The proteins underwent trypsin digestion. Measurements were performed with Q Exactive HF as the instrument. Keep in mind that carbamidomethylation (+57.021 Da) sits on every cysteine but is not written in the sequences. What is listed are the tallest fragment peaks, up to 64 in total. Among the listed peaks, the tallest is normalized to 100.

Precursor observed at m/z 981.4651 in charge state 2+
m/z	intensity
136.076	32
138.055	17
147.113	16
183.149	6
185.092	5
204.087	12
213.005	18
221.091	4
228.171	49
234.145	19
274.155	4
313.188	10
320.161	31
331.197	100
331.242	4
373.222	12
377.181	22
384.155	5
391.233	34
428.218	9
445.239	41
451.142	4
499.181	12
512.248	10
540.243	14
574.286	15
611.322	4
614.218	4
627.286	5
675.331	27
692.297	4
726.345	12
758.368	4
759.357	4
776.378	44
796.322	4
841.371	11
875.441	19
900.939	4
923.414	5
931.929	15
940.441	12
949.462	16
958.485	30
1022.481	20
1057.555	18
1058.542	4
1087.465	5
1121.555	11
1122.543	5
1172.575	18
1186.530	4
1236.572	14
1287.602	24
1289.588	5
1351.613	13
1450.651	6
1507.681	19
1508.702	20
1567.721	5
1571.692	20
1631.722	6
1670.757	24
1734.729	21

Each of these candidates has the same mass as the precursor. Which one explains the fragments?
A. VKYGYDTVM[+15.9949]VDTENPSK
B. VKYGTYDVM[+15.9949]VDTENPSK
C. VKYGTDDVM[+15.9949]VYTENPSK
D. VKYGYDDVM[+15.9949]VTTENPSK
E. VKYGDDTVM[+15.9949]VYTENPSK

Which one? D, VKYGYDDVM[+15.9949]VTTENPSK.

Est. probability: 0.99
Assignments: 147.113: y1; 234.145: y2; 331.197: y3; 445.239: y4; 574.286: y5; 675.331: y6; 776.378: y7; 875.441: y8; 1022.481: y9; 1121.555: y10; 1236.572: y11; 1351.613: y12; 1571.692: y14; 1734.729: y15; 931.929: y16++; 228.171: b2; 391.233: b3; 611.322: b5; 726.345: b6; 841.371: b7; 940.441: b8; 1087.465: b9; 1186.530: b10; 1287.602: b11; 1631.722: b14; 313.188: y3-H2O; 428.218: y4-NH3; 758.368: y7-H2O; 958.485: y9-CH4SO; 1057.555: y10-CH4SO; 1172.575: y11-CH4SO; 1507.681: y14-CH4SO; 1670.757: y15-CH4SO; 373.222: b3-H2O; 923.414: b8-NH3; 1122.543: b10-CH4SO; 1567.721: b14-CH4SO; 949.462: precursor-CH4SO++; 185.092: int PS; 221.091: int YG; 384.155: int YGY; 451.142: int GYDD; 499.181: int YGYD; 512.248: int KYGY; 136.076: immonium Y